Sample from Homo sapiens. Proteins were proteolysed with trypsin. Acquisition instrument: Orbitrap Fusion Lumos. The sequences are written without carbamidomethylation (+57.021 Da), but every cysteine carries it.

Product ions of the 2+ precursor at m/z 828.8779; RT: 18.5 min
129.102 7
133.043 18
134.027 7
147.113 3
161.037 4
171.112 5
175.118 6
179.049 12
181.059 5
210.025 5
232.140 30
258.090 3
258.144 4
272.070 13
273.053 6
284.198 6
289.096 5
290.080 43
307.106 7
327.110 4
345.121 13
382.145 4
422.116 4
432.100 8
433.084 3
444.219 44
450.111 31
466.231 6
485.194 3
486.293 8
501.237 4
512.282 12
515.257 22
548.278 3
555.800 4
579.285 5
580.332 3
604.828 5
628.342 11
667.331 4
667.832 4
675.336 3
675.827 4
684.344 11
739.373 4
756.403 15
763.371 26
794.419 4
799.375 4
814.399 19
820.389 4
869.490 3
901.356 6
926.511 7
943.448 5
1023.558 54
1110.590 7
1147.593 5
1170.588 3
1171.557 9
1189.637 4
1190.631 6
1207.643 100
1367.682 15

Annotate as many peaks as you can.
  175.118 y1
  232.140 y2
  444.219 y4
  515.257 y5
  628.342 y6
  756.403 y7
  869.490 y8
  926.511 y9
  1023.558 y10
  512.282 y10++
  1110.590 y11
  555.800 y11++
  1207.643 y12
  1367.682 y13
  684.344 y13++
  290.080 b2
  450.111 b3
  901.356 b8
  739.373 y7-NH3
  1189.637 y12-H2O
  675.336 y13-H2O++
  675.827 y13-NH3++
  272.070 b2-H2O
  273.053 b2-NH3
  432.100 b3-H2O
  433.084 b3-NH3
  133.043 a1
  422.116 a3
  171.112 internal GL
  258.090 internal CP
  327.110 internal CPS-H2O
  345.121 internal CPS

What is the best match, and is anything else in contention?
CQ[+0.9840]CPSPGLQLAPDGR - 99%

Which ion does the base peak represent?
The signal at m/z 1207.643 is annotated y12: the last 12 residues (PSPGLQLAPDGR), charge 1+.